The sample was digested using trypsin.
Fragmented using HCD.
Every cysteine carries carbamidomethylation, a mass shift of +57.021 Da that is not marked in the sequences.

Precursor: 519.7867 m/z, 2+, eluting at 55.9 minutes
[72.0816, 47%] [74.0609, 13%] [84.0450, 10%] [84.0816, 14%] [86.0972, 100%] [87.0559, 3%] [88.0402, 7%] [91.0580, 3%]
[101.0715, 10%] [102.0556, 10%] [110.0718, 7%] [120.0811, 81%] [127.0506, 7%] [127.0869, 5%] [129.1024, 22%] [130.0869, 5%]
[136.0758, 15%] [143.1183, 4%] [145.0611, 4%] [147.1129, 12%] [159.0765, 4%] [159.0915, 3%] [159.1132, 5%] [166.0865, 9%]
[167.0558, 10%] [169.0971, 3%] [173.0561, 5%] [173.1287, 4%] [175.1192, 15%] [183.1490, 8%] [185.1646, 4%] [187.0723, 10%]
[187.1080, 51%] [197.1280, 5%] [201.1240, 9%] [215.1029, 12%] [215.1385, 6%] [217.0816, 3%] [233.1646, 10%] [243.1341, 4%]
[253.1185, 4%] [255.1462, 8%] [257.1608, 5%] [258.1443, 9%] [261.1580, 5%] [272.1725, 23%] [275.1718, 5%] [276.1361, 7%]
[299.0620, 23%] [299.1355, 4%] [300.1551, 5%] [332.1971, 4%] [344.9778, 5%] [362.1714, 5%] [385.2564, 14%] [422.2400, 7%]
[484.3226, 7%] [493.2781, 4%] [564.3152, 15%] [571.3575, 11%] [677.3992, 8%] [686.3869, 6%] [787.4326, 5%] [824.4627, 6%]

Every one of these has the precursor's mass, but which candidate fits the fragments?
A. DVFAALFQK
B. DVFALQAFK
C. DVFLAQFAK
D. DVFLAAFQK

(D)
Matched b and y ions: 7 for A, 6 for B, 7 for C and 9 for D.

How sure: 99%
Peak identities: imm(V) at 72.0816, imm(Q-NH3) at 84.0450, imm(K-NH3) at 84.0816, imm(L/I) at 86.0972, a1 at 88.0402, imm(Q) at 101.0715, imm(F) at 120.0811, y1-H2O at 129.1024, y1-NH3 at 130.0869, y1 at 147.1129, a2 at 187.1080, b2 at 215.1029, FL-CO internal at 233.1646, y2-H2O at 257.1608, y2-NH3 at 258.1443, FL internal at 261.1580, y2 at 275.1718, FQ internal at 276.1361, FLA internal at 332.1971, b3 at 362.1714, y3 at 422.2400, y4 at 493.2781, y5 at 564.3152, y6 at 677.3992, y7 at 824.4627
Likely co-fragmented peptide: GDGEIEGLTDSVLPR, 3+, precursor 519.93. Ions: b2 at 173.0561, y1 at 175.1192, y2 at 272.1725, y3 at 385.2564, y4 at 484.3226, y5 at 571.3575, y6 at 686.3869, y7 at 787.4326